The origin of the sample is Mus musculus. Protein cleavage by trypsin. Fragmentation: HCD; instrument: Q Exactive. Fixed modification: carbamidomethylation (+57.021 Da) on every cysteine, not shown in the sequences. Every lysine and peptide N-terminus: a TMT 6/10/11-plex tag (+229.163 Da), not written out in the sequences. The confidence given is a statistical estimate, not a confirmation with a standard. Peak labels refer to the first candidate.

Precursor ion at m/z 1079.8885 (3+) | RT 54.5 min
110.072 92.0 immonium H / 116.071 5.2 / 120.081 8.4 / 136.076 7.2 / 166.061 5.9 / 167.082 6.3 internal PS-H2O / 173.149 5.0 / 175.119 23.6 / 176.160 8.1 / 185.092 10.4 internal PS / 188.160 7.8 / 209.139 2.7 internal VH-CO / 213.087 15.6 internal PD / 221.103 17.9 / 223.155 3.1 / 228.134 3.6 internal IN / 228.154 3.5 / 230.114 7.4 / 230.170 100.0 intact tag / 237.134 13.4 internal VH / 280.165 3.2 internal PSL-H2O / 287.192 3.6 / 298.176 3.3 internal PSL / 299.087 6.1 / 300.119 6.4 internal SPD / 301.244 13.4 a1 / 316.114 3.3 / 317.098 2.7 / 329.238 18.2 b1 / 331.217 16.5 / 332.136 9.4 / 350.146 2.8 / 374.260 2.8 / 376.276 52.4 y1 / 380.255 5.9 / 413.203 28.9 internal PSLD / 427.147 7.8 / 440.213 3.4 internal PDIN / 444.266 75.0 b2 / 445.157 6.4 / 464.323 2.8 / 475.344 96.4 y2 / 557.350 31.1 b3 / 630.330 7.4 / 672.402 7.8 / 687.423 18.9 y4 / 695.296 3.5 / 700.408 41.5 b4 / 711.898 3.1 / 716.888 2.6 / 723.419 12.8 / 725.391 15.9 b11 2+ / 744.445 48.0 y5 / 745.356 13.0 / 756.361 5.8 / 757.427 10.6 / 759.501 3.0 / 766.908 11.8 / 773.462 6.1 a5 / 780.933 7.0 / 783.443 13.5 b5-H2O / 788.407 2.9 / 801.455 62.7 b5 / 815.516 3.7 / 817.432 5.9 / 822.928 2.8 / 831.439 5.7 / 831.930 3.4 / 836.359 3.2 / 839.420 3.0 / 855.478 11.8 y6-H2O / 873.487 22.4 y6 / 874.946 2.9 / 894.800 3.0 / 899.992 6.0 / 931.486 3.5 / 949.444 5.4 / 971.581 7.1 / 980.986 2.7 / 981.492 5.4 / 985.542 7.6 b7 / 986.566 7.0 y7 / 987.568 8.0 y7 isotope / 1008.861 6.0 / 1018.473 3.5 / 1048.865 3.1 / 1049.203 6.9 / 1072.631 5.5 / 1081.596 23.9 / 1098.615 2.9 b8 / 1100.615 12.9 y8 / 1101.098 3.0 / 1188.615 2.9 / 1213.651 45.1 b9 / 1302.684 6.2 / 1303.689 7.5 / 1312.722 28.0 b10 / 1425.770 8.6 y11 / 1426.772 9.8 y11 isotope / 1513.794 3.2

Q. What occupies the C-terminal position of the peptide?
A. Residue: lysine (K).

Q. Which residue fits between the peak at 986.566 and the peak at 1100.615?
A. Spacing 114.049 -> asparagine (N), residue mass 114.043.

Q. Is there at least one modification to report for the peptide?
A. Yes, namely methylation on E4 and oxidation on M12.

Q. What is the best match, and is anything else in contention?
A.
1. VDLE[+14.0157]TPSLDVHM[+15.9949]ESPDINIEGPDVK	good

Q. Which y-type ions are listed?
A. y1, y2, y4, y5, y6, y7, y8 and y11.

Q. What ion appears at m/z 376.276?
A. Peak m/z 376.276 -> y1: the last residue (K), charge 1+.